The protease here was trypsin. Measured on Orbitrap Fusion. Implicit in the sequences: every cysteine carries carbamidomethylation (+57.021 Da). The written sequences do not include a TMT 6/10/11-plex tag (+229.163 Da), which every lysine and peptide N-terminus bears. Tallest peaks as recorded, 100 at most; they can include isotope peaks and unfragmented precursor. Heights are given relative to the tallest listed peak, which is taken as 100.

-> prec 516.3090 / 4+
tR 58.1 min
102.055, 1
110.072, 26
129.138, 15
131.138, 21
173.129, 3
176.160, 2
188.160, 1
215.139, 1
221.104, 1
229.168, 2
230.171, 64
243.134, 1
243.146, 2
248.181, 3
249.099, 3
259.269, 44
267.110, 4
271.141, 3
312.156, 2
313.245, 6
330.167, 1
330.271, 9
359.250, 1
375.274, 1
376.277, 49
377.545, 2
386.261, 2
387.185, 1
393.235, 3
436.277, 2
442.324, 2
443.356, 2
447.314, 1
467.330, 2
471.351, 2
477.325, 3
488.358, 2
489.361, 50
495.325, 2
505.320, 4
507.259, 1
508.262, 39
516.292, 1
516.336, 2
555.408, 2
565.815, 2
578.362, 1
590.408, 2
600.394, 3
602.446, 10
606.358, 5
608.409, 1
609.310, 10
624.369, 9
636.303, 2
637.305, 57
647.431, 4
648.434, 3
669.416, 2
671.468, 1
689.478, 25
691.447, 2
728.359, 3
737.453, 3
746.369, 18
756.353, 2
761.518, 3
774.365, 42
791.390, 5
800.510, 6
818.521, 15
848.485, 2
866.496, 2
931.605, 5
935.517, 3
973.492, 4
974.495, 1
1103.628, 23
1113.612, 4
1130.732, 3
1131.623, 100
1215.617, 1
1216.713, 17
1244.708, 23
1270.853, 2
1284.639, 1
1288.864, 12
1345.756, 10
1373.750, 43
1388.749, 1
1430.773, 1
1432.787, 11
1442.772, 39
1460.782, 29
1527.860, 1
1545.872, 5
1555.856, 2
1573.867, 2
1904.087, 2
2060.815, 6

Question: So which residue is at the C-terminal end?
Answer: Lysine (K).

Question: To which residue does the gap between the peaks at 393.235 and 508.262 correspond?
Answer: Gap of 115.027 observed, consistent with residue mass 115.027 for aspartate (D).

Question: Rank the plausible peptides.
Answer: YDEHKIESIIK (confidence 0.99)

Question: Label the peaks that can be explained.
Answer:
- 376.277: y1
- 489.361: y2
- 602.446: y3
- 689.478: y4
- 818.521: y5
- 931.605: y6
- 1288.864: y7
- 393.235: b1
- 508.262: b2
- 637.305: b3
- 774.365: b4
- 1131.623: b5
- 1244.708: b6
- 1373.750: b7
- 1460.782: b8
- 1573.867: b9
- 359.250: y1-NH3
- 471.351: y2-H2O
- 671.468: y4-H2O
- 800.510: y5-H2O
- 1270.853: y7-H2O
- 756.353: b4-H2O
- 1113.612: b5-H2O
- 1442.772: b8-H2O
- 1555.856: b9-H2O
- 609.310: a3
- 746.369: a4
- 1103.628: a5
- 1216.713: a6
- 1345.756: a7
- 1432.787: a8
- 1545.872: a9
- 215.139: internal IE-CO
- 243.134: internal IE
- 249.099: internal EH-H2O
- 267.110: internal EH
- 312.156: internal IES-H2O
- 330.167: internal IES
- 467.330: internal HK-CO
- 495.325: internal HK
- 600.394: internal KIE
- 606.358: internal EHK-H2O
- 608.409: internal HKI
- 624.369: internal EHK
- 737.453: internal EHKI
- 102.055: immonium E
- 110.072: immonium H
- 230.171: cleaved tag
- 129.138: reporter ion
- 131.138: reporter ion